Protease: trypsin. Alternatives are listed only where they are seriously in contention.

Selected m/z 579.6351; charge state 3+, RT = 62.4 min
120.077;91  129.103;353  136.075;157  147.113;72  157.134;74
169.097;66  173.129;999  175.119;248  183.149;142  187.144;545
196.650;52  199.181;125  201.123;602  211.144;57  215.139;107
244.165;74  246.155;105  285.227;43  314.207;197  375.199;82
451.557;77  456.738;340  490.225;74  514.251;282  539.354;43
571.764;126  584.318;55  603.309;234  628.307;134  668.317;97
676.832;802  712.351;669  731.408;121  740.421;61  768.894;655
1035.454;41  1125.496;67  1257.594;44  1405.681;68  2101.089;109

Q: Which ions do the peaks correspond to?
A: 175.119 -> y1 | 584.318 -> y4 | 740.421 -> y5 | 456.738 -> y7 2+ | 514.251 -> y8 2+ | 571.764 -> y9 2+ | 628.307 -> y10 2+ | 676.832 -> y11 2+ | 712.351 -> y12 2+ | 768.894 -> y13 2+ | 201.123 -> b2 | 314.207 -> b3 | 1125.496 -> y9-NH3 | 668.317 -> y11-NH3 2+ | 1405.681 -> y12-H2O | 173.129 -> a2 | 169.097 -> int(AP) | 183.149 -> int(PL-CO) | 211.144 -> int(PL) | 136.075 -> immonium Y

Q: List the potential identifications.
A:
1. SLIAPLDDGDRYVFR - firm

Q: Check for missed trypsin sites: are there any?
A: Yes: after R11 (1 in all).

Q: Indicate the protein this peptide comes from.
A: 60S ribosome subunit biogenesis protein NIP7 (SMACR_08096, A0A8S8ZKI6), residues 25 to 39.

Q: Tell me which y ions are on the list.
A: y1, y4, y5, y7, y8, y9, y10, y11, y12 and y13.